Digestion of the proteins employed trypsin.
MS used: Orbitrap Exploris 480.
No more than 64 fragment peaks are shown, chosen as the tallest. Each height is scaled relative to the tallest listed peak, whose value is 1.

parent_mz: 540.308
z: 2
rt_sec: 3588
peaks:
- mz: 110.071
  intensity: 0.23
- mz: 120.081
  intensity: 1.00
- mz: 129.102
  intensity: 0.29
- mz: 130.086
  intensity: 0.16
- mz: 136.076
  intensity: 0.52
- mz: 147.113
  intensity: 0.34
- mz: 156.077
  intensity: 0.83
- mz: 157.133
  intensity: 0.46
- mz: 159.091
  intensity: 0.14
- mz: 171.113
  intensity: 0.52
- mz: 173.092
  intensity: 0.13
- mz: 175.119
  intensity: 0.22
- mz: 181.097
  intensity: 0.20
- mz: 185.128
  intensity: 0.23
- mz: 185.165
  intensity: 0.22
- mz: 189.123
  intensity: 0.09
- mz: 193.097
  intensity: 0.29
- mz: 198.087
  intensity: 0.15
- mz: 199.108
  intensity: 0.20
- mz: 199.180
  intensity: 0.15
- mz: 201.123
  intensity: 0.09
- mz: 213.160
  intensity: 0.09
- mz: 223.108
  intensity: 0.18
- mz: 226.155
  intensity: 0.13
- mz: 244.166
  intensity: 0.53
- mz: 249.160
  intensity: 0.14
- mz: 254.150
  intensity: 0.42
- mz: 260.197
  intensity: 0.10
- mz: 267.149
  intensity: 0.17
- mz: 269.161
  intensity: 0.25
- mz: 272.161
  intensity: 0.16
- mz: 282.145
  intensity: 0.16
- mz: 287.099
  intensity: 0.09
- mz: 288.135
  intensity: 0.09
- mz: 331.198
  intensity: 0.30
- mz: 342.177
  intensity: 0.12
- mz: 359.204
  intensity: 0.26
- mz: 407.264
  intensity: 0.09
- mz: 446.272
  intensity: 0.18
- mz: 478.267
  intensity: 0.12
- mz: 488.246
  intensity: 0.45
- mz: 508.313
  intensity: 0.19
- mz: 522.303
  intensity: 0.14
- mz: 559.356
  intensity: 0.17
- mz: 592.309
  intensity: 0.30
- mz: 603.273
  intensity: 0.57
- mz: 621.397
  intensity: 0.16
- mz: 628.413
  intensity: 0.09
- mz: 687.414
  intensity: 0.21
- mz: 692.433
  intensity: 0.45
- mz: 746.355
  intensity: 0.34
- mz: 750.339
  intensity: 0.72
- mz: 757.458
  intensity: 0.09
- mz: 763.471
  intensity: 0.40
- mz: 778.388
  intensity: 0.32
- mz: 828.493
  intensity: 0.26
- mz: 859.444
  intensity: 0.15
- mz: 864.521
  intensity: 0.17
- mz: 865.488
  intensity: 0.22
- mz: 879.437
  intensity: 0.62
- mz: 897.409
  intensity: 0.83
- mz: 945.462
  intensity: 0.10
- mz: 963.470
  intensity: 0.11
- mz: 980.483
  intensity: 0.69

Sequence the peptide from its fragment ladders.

The 2+ precursor at m/z 540.308 corresponds to a neutral mass of 1078.601 Da.

Reading the y ions from the C-terminus, with water plus a proton (19.018) as the start:
y1 147.113: +128.095 = K
y2 260.197: +113.084 = L/I
y3 407.264: +147.067 = F
y4 508.313: +101.049 = T
y5 621.397: +113.084 = L/I
y6 692.433: +71.036 = A
y7 763.471: +71.038 = A
y8 864.521: +101.050 = T
How far from the last y ion to MH+? 215.09 = maybe N + T, or Q + S; order not shown

Together the steps give (215.09 Da)TAALTFLK, with each open stretch written as its mass. I and L are not distinguished.

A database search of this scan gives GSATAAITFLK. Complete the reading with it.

Gap 215.09 -> GSA (215.091)
The whole peptide comes to 1078.602 Da, against 1078.601 measured.

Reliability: confident, 99%
Matched peaks: 120.081 imm F, 129.102 y_1-H2O+, 130.086 y_1-NH3+, 147.113 y_1+, 198.087 b_3-H2O+, 260.197 y_2+, 407.264 y_3+, 508.313 y_4+, 621.397 y_5+, 692.433 y_6+, 763.471 y_7+, 864.521 y_8+